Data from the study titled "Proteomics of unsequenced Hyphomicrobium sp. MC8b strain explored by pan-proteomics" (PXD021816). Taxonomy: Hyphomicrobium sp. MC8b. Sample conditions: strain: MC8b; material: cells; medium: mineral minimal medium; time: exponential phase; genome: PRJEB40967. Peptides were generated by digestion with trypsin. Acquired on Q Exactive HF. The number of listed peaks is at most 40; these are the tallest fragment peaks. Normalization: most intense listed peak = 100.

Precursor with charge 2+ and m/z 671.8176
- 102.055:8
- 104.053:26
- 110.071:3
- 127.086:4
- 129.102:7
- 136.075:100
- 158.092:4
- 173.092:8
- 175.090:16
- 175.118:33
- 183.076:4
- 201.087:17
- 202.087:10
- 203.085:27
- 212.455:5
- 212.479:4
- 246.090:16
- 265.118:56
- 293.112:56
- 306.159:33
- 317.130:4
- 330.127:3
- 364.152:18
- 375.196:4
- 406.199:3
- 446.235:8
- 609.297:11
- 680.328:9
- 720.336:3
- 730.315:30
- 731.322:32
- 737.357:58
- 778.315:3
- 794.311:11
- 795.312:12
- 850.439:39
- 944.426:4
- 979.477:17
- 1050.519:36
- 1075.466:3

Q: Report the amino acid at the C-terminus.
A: Arginine, symbol R.

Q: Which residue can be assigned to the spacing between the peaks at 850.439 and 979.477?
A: The gap amounts to 129.038; the matching residue is glutamate (E) at residue mass 129.043.

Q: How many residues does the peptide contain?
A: The peptide has 12 residues.

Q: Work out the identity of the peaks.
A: 175.118 -> y1; 375.196 -> y3; 446.235 -> y4; 609.297 -> y5; 680.328 -> y6; 737.357 -> y7; 850.439 -> y8; 979.477 -> y9; 1050.519 -> y10; 293.112 -> b2; 364.152 -> b3; 158.092 -> y1-NH3; 720.336 -> y7-NH3; 265.118 -> a2; 173.092 -> int. EA-CO; 183.076 -> int. EA-H2O; 201.087 -> int. EA; 330.127 -> int. EAE; 102.055 -> imm E; 136.075 -> imm Y

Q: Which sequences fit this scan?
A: {"YEAELGAYAAER": "99%"}